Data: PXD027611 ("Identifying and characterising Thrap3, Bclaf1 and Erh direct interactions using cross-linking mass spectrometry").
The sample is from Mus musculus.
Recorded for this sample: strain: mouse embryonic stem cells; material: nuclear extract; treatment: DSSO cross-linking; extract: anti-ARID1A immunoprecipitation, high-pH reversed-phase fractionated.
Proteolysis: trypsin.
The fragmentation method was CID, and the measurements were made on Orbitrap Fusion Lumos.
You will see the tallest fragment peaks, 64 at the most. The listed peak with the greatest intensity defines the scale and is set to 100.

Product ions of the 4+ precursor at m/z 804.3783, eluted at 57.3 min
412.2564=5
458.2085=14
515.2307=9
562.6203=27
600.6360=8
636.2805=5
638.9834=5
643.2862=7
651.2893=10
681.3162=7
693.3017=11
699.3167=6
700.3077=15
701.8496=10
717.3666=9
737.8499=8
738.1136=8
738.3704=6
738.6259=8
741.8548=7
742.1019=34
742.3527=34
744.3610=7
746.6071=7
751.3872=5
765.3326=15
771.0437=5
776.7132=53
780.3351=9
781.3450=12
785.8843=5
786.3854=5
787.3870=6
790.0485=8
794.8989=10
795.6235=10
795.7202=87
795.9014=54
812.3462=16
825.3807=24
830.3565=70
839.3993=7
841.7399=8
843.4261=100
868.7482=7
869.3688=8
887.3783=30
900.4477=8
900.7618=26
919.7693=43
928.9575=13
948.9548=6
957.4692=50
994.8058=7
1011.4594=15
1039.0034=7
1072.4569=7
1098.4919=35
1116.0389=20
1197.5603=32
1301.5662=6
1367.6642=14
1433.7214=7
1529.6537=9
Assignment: MTPQGPSMGPPGYGGNPSVRPGLAQSGMDQSR (99%)
Mods: none | Precursor mass error: +2.7 ppm | Bonds covered: 18 of 31 | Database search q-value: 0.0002 | Taxon: Mus musculus | Neutral mass: 3213.484 Da
Peak annotations: 636.2805 y5 | 693.3017 y6 | 780.3351 y7 | 701.8496 y13²⁺ | 751.3872 y14²⁺ | 794.8989 y15²⁺ | 843.4261 y16²⁺ | 562.6203 y16³⁺ | 900.4477 y17²⁺ | 600.6360 y17³⁺ | 928.9575 y18²⁺ | 957.4692 y19²⁺ | 1039.0034 y20²⁺ | 1116.0389 y22²⁺ | 744.3610 y22³⁺ | 776.7132 y23³⁺ | 795.7202 y24³⁺ | 839.3993 y25³⁺ | 900.7618 y27³⁺ | 919.7693 y28³⁺ | 994.8058 y30³⁺ | 458.2085 b4 | 515.2307 b5 | 699.3167 b7 | 830.3565 b8 | 887.3783 b9 | 1301.5662 b13 | 1529.6537 b16 | 786.3854 y15-NH3²⁺ | 948.9548 y19-NH3²⁺ | 812.3462 b8-H2O | 869.3688 b9-H2O